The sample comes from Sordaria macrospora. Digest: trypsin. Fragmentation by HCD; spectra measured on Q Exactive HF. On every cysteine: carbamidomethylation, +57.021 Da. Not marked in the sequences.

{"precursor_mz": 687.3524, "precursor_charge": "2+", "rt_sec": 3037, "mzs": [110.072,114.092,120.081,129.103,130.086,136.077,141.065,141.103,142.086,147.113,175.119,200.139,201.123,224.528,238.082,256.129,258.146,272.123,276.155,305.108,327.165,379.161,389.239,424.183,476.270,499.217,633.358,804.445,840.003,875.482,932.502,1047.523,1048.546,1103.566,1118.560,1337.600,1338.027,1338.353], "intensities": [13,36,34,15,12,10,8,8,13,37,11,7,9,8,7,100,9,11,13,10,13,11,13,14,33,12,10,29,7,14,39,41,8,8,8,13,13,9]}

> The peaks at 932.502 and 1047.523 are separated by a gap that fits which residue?
Peak-to-peak difference 115.021; matches aspartate (D), residue mass 115.027.

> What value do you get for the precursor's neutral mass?
1372.690 Da. Working: subtract the proton mass 1.00728 from the m/z, then multiply by 2.

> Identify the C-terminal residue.
It is lysine (K).

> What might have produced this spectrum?
[+27.9949]-LNADGATNLSLEK
ID confidence: very likely, 85%
Competing matches: something unlisted (long shot, 15%)

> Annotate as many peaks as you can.
256.13 [b2]; 1047.52 [y10]; 932.50 [y9]; 147.11 [y1]; 114.09 [a1]; 476.27 [y4]; 804.45 [y7]; 129.10 [y1-H2O]; 424.18 [b4-H2O]; 875.48 [y8]; 142.09 [b1]; 389.24 [y3]; 327.17 [b3]; 276.16 [y2]; 130.09 [y1-NH3]; 499.22 [b5]; 201.12 [int LS]; 258.15 [y2-H2O]; 1118.56 [y11]

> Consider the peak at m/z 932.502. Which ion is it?
The peak at m/z 932.502 is the ion y9, which here means the last 9 residues (GATNLSLEK), charge 1+.

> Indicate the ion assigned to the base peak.
The signal at m/z 256.129 corresponds to b2, namely the first 2 residues (LN), charge 1+.

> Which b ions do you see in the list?
b1, b2, b3 and b5.